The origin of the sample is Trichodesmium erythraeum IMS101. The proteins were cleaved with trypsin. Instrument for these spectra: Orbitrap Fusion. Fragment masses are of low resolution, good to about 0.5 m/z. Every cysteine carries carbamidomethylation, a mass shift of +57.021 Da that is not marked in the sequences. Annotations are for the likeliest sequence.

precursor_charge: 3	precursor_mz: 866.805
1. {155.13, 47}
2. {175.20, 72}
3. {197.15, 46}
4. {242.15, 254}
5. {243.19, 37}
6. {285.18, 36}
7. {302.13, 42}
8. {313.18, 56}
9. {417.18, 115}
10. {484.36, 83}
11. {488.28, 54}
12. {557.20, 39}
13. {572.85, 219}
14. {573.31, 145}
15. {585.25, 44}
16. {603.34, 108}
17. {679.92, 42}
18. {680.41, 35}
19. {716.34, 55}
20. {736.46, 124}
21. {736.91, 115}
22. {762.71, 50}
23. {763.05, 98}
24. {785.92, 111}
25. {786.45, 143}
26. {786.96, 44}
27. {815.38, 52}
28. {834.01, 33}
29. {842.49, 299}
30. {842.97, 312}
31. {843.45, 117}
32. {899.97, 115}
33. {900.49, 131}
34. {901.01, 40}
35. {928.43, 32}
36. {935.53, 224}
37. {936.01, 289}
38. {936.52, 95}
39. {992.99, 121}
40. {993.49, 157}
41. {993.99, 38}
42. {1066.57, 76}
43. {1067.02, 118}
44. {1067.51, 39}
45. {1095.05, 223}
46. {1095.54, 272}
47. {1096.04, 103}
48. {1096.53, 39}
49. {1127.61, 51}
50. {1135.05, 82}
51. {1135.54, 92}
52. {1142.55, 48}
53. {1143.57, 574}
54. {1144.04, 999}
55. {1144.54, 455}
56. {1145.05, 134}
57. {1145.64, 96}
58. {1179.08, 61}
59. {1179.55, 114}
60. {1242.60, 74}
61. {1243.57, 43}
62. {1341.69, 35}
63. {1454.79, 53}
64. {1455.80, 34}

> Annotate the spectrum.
{"y_1": 175.20, "y_4": 484.36, "y_9++": 572.85, "y_11++": 679.92, "y_12++": 736.46, "y_13++": 785.92, "y_14++": 842.97, "y_15++": 899.97, "y_16++": 936.01, "y_17++": 993.49, "y_18++": 1067.02, "y_19++": 1095.54, "y_20++": 1144.04, "y_20+++": 763.05, "y_21++": 1179.55, "b_3": 242.15, "b_4": 313.18, "b_15": 1454.79, "y_10-NH3": 1242.60, "y_11-NH3": 1341.69, "a_4": 285.18, "y_10-NH3 13C": 1243.57, "b_15 13C": 1455.80}

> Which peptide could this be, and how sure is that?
{"GAIAPGFDADLVLVDLNNYRPVLR": "near certain, 99%"}